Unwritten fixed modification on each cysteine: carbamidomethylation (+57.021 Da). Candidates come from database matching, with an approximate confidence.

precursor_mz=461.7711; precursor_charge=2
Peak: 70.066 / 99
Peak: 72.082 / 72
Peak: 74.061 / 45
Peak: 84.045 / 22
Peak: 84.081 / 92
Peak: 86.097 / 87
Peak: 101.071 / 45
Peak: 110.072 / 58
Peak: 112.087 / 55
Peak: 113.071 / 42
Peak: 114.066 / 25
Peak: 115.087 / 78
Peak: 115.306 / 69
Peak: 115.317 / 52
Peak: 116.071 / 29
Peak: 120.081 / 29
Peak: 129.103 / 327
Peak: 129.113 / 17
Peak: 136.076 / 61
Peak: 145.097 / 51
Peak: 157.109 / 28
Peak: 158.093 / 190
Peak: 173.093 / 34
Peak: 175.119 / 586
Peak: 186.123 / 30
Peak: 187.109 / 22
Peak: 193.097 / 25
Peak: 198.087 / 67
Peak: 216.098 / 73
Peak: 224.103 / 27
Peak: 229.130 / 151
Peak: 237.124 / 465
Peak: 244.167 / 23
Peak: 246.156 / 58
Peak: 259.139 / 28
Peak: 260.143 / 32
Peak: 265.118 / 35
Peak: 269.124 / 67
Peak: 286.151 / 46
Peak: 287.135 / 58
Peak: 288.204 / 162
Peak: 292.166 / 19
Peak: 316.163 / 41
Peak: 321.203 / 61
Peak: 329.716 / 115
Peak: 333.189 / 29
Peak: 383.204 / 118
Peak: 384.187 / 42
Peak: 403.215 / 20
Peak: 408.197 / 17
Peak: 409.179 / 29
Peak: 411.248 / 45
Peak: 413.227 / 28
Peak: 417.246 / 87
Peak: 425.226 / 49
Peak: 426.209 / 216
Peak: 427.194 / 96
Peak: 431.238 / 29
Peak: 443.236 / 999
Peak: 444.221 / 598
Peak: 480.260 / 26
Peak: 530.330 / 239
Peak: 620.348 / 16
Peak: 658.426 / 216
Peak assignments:
| m/z | ion |
|---|---|
| 175.119 | y1 +R |
| 288.204 | y2 +I |
| 417.246 | y3 +E |
| 530.330 | y4 +L |
| 658.426 | y5 +K |
| 329.716 | y5++ |
| 411.248 | y6++ +Y |
| 265.118 | b2 +TY |
| 157.109 | y1-H2O |
| 158.093 | y1-NH3 |
| 321.203 | y5-NH3++ |
| 74.061 | a1 |
| 237.124 | a2 |
| 84.045 | imm(E-H2O) |
| 84.081 | imm(K-NH3) |
| 86.097 | imm(L/I) |
| 112.087 | imm(R-NH3) |
| 129.113 | imm(R) |
| 136.076 | imm(Y) |
Top hit: TYKLEIR 99%
Molecular formula: C42H71N11O12
Calculated mass: 921.5284 Da
Intensity explained: 39%
Bond coverage: 6 of 6
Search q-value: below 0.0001
Protein: Titin (Ttn, A2ASS6)
Residues the ladder does not order: none

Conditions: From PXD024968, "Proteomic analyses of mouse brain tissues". The sample was obtained from Mus musculus. The sample was digested using trypsin. Instrument: Q Exactive HF; fragmentation: HCD.